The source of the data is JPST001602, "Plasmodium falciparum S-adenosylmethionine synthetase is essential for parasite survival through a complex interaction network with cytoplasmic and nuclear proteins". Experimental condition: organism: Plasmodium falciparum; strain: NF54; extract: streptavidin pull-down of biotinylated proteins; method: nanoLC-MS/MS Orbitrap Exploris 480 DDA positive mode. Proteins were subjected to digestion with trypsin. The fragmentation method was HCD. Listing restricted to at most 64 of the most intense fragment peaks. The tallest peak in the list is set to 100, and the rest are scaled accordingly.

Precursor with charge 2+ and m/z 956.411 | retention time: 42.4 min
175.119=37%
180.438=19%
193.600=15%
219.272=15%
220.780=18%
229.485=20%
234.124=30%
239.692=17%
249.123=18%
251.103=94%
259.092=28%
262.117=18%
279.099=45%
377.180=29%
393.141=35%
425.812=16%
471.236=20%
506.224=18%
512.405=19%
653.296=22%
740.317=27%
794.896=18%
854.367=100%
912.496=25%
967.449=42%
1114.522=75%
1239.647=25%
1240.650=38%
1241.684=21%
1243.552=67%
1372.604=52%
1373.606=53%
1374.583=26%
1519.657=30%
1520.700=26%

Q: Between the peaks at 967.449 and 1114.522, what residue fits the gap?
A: Difference 147.073, in line with phenylalanine (F) (residue mass 147.068).

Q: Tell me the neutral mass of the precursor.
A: A neutral mass of 1910.807 Da follows from (m/z − 1.00728) × 2.

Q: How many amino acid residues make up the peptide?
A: 15 residues long.

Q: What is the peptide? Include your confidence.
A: DYNFEEFINSFESDR (99%)

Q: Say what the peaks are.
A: 175.119 [y(1)]; 234.124 [int NF-CO]; 251.103 [a(2)]; 259.092 [int EE]; 262.117 [int NF]; 279.099 [b(2)]; 377.180 [y(3)]; 393.141 [b(3)]; 506.224 [y(4)]; 653.296 [y(5)]; 740.317 [y(6)]; 854.367 [y(7)]; 967.449 [y(8)]; 1114.522 [y(9)]; 1243.552 [y(10)]; 1372.604 [y(11)]; 1373.606 [y(11) 13C]; 1519.657 [y(12)]

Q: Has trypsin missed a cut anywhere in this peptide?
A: None present.

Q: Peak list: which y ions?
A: y1, y3, y4, y5, y6, y7, y8, y9, y10, y11 and y12.